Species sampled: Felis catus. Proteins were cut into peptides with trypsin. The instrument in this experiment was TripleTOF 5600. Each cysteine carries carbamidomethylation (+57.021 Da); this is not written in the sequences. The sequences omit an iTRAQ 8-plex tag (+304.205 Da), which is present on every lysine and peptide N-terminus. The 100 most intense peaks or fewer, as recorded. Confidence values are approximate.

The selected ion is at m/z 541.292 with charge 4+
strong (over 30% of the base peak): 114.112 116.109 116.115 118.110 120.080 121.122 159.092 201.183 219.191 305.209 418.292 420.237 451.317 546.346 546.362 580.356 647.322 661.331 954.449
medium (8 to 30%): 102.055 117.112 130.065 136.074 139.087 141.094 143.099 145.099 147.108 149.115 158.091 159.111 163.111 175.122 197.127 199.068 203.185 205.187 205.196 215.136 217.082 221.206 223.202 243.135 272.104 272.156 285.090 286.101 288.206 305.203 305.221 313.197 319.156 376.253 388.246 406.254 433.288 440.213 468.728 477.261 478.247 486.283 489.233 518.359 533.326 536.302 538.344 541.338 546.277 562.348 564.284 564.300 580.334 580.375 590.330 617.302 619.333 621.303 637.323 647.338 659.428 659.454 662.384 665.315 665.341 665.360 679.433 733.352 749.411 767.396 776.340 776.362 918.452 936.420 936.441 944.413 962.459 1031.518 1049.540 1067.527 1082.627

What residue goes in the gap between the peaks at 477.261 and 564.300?
Observed difference: 87.039. Matching residue: serine (S). Residue mass: 87.032.

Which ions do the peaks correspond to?
ion	m/z
y1 +K	451.317
y2 +E	580.356
y3 +V	679.433
y11++	749.411
b1 +D	420.237
b2 +G	477.261
b3 +S	564.300
b4 +T	665.341
b7 +MTG	954.449
b8 +L	1067.527
y2-H2O	562.348
b3-H2O	546.277
b4-H2O	647.338
b7-H2O	936.441
b8-H2O	1049.540
a3	536.302
E immonium	102.055
reporter	114.112
reporter	116.109
reporter	116.115
reporter	117.112
reporter	118.110
reporter	121.122

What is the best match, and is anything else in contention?
1) DGSTMTGLLESSVEK (prob. 99%)

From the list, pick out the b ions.
b1, b2, b3, b4, b7 and b8.

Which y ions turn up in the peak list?
y1, y2, y3 and y11.